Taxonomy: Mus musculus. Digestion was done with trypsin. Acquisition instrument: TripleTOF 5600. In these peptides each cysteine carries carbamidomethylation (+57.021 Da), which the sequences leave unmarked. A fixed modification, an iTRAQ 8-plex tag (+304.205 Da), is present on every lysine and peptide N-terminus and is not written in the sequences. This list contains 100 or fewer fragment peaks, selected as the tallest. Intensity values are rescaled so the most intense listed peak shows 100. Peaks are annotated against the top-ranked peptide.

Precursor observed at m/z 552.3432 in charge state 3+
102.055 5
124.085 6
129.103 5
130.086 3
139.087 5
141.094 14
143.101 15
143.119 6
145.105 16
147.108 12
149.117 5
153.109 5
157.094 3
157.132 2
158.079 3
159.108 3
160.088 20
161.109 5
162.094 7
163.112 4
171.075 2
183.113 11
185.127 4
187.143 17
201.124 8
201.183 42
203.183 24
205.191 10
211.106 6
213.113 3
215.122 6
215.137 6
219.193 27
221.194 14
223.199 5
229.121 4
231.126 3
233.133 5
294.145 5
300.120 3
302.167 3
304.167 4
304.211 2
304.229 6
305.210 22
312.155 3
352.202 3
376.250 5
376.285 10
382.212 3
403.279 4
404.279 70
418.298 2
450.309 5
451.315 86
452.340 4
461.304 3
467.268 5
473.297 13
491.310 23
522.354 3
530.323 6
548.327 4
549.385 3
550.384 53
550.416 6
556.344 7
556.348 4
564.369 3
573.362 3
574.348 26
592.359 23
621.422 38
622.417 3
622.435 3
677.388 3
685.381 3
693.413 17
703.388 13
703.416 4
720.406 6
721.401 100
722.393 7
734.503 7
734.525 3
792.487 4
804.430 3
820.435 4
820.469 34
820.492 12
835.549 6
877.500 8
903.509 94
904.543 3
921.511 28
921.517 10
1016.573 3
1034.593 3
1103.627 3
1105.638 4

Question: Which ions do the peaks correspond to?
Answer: 102.055 immonium E, 157.132 internal-LA-CO, 183.113 internal-VT-H2O, 185.127 internal-LA, 187.143 internal-TL-CO, 201.124 internal-VT, 215.137 internal-TL, 305.210 intact tag, 376.285 a1, 404.279 b1, 451.315 y1, 473.297 b2-H2O, 491.310 b2, 550.384 y2, 564.369 a3, 574.348 b3-H2O, 592.359 b3, 621.422 y3, 703.388 b4-H2O, 721.401 b4, 734.503 y4, 820.469 b5, 835.549 y5, 903.509 b6-H2O, 921.517 b6, 1034.593 b7, 1105.638 b8

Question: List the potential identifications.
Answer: VSTEVTLAVK
How sure: 99%

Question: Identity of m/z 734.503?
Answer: m/z 734.503 corresponds to y4, i.e. the last 4 residues (LAVK), charge 1+.